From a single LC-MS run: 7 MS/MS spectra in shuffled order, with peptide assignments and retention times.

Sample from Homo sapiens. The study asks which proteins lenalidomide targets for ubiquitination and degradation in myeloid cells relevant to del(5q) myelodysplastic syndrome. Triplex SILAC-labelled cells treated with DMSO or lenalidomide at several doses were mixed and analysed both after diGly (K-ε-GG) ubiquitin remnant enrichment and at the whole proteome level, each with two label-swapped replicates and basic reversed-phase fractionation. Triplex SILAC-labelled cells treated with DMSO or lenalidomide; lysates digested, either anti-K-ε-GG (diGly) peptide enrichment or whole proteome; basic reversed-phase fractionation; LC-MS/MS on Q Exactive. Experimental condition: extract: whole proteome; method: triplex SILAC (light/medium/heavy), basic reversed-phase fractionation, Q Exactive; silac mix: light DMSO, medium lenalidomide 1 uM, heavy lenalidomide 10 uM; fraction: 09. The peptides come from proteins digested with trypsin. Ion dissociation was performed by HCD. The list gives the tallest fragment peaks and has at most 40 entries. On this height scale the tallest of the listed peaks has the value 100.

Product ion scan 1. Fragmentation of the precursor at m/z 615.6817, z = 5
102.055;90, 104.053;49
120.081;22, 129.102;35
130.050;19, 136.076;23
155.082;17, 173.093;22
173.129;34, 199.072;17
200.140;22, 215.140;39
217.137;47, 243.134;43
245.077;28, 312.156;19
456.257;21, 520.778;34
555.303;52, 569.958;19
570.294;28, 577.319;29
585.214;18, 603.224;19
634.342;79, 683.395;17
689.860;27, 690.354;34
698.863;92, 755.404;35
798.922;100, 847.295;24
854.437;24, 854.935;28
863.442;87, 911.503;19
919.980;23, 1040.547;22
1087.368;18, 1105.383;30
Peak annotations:
y5 555.303
y6 +K 683.395
y8 +DL 911.503
y8^2 456.257
y9 +E 1040.547
y9^2 520.778
y10^2 +L 577.319
y11^2 +N 634.342
y12^2 +E 698.863
y13^2 +I 755.404
y14^2 +S 798.922
y15^2 +E 863.442
y16^2 +I 919.980
b2 +AT 173.093
b6 603.224
b8 +ED 847.295
b10 +EE 1105.383
y12-18^2 689.860
y12-17^2 690.354
y15-18^2 854.437
y15-17^2 854.935
b2-18 155.082
b6-18 585.214
b10-18 1087.368
internal IE-28 215.140
internal IE 243.134
internal ED 245.077
imm. E 102.055
imm. M 104.053
Hits: {"ATEDGEEDEEMIESIENLEDLKGHSVR": 0.99}
Retention time: 76.8 min

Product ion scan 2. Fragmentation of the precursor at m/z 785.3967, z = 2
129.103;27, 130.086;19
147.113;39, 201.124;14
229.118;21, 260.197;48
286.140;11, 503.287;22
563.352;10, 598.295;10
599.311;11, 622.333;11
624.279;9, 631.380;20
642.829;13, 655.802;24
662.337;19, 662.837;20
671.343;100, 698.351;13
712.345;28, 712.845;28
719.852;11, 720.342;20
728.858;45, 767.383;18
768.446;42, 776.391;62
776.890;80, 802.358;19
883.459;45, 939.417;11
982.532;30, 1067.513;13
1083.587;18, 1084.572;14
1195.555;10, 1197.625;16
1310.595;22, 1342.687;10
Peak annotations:
y1 +K 147.113
y2 +I 260.197
y4 +NE 503.287
y5 +K 631.380
y7 +DH 883.459
y8 +V 982.532
y9 +T 1083.587
y10 +N 1197.625
y10^2 599.311
y11^2 +S 642.829
y12^2 +G 671.343
y13^2 +D 728.858
b2 +ID 229.118
b3 +G 286.140
b8 802.358
b9 +H 939.417
b10 +K 1067.513
b12 +NE 1310.595
b12^2 655.802
b13^2 +I 712.345
y1-18 129.103
y1-17 130.086
y12-18^2 662.337
y13-18^2 719.852
y13-17^2 720.342
a2 201.124
prec-18^2 776.391
prec-17^2 776.890
y12-18^2 M+1 662.837
b13^2 M+1 712.845
Hits: {"IDGSNTVDHKNEIK": 0.99}
Retention time: 16.3 min

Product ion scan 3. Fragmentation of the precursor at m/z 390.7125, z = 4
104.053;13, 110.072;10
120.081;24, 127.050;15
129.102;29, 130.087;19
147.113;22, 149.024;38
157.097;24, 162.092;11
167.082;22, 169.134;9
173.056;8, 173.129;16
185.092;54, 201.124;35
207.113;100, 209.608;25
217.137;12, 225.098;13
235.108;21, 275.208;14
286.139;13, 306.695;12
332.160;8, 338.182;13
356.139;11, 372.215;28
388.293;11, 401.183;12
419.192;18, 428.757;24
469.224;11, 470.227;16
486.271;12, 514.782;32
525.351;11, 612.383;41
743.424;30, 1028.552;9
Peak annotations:
y1 +K 147.113
y2 +K 275.208
y3 +L 388.293
y4 +H 525.351
y5 +S 612.383
y5^2 306.695
y6 +M 743.424
y6^2 372.215
y7^2 +L 428.757
y8^2 +D 486.271
y9 +G 1028.552
y9^2 514.782
b2 +SF 235.108
b3 +P 332.160
b4 +S 419.192
y1-18 129.102
y1-17 130.087
b4-18 401.183
a2 207.113
internal PS-28 157.097
internal PS-18 167.082
internal GD 173.056
internal SL-28 173.129
internal PS 185.092
internal SL 201.124
internal SH 225.098
internal LGD 286.139
internal SHL 338.182
internal MSH 356.139
internal LMSH 469.224
internal PSLGD 470.227
imm. M 104.053
imm. H 110.072
imm. F 120.081
Hits: {"SFPSLGDLMSHLKK": 0.99}
Retention time: 76.6 min

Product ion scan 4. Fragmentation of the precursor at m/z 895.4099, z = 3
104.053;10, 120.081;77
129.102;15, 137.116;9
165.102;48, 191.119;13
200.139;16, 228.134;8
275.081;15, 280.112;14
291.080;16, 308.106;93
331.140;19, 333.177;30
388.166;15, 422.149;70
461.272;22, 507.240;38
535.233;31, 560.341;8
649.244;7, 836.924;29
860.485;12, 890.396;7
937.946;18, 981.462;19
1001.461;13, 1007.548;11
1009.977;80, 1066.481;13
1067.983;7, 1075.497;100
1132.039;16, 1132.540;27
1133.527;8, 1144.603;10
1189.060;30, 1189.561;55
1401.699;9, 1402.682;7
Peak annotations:
y3 +GEK 333.177
y4 +K 461.272
y5 +V 560.341
y8 +SNV 860.485
y9 +F 1007.548
y10 +H 1144.603
y12 +QE 1401.699
y15^2 +GVD 836.924
y17^2 +SN(+0.98) 937.946
y18^2 +S 981.462
y19^2 +G 1009.977
y20^2 +M 1075.497
y21^2 +I 1132.039
y22^2 +N 1189.060
b2 +FC(+57.02) 308.106
b3 +N 422.149
b4 +I 535.233
y1-18 129.102
y19-17^2 1001.461
y20-18^2 1066.481
b5-17 649.244
a2 280.112
a4 507.240
internal NI-28 200.139
internal NI 228.134
internal C(+57.02)N 275.081
internal C(+57.02)NI 388.166
imm. M 104.053
imm. F 120.081
y21^2 M+1 1132.540
y22^2 M+1 1189.561
Hits: {"FC(+57.02)NIMGSSN(+0.98)GVDQEHFSNVVKGEK": 0.98}
Retention time: 54.5 min

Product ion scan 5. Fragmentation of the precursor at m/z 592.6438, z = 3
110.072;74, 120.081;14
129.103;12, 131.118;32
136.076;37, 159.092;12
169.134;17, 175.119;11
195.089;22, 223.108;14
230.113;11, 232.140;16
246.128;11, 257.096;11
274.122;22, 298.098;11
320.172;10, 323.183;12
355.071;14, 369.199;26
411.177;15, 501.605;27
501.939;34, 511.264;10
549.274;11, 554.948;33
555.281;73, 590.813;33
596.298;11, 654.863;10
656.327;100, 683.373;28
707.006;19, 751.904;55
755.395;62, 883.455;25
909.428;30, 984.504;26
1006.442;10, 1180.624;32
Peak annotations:
y1 +R 175.119
y2 +G 232.140
y3 +H 369.199
y4 +W 555.281
y5 +T 656.327
y6 +V 755.395
y7 +Q 883.455
y8 +T 984.504
y10 +PV 1180.624
y10^2 590.813
y11^2 +K 654.863
y12^2 +G 683.373
y13^2 +H 751.904
y13^3 501.605
y14^3 +C(+57.02) 554.948
b2 +IC(+57.02) 274.122
b3 +H 411.177
b5 +GK 596.298
b9^2 511.264
a2 246.128
internal HG 195.089
internal TQ 230.113
internal C(+57.02)H 298.098
internal HGK 323.183
imm. H 110.072
imm. W 159.092
y13^3 M+1 501.939
Hits: {"IC(+57.02)HGKPVTQVTWHGR": 0.99}
Retention time: 23.3 min

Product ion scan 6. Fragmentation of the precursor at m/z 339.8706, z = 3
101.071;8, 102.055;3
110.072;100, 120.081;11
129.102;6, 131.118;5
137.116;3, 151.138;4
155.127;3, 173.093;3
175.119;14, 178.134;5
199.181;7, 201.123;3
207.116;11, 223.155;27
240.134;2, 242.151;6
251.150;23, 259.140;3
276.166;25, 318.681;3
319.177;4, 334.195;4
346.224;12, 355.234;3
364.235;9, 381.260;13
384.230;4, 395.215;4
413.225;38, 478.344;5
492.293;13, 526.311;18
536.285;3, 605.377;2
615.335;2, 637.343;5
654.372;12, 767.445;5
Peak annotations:
y1 +R 175.119
y2 +T 276.166
y3 +H 413.225
y3^2 207.116
y4 +I 526.311
y5 +Q 654.372
y6 +L 767.445
y6^2 384.230
b2 +HI 251.150
b3 +L 364.235
b4 +Q 492.293
b5 +I 605.377
y2-17 259.140
y3-18 395.215
y5-17 637.343
y5-18^2 318.681
y5-17^2 319.177
b3-18 346.224
a2 223.155
prec-17^3 334.195
internal LQ 242.151
internal ILQ 355.234
imm. Q 101.071
imm. H 110.072
Hits: {"HILQIHTR": 0.99}
Retention time: 21.3 min

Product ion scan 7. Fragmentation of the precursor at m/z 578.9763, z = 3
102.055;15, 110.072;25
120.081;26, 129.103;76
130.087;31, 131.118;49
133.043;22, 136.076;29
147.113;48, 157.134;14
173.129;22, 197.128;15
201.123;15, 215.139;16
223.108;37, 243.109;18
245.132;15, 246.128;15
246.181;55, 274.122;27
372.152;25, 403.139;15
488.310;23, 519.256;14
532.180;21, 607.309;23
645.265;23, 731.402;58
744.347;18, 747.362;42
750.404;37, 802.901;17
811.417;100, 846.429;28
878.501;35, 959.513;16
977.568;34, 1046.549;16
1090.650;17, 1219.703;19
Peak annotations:
y1 +K 147.113
y2 +V 246.181
y4 +LE 488.310
y6 +FD 750.404
y7 +K 878.501
y8 +V 977.568
y9 +I 1090.650
y10 +E 1219.703
y12^2 +NQ 731.402
y13^2 +C(+57.02) 811.417
b2 +IC(+57.02) 274.122
b5 +NQE 645.265
y1-18 129.103
y1-17 130.087
y13-17^2 802.901
a2 246.128
internal NQ 243.109
internal NQE 372.152
internal C(+57.02)NQ 403.139
internal C(+57.02)NQE 532.180
imm. E 102.055
imm. F 120.081
imm. C(cam) 133.043
Hits: {"IC(+57.02)NQEIVKFDLEVK": 0.99}
Retention time: 62.4 min